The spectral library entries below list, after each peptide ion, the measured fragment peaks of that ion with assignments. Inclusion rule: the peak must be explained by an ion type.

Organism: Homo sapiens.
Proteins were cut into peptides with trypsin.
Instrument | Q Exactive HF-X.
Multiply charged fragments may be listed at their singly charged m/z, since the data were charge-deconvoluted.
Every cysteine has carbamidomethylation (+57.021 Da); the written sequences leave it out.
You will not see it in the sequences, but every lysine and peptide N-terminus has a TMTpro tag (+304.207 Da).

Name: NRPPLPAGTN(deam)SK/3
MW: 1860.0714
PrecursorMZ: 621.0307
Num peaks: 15
305.214 49 cleaved tag
451.320 57 y1
538.353 60 y2
558.333 30 b2-17
575.360 15 b2
653.381 16 y3
655.385 39 b3-17
811.450 10 y5
854.555 32 a5
865.524 13 b5-17
882.550 9 b5
979.537 15 y7
1107.662 7 b8
1286.726 13 y10
1323.736 100 b10
Confidence: very strong, 99%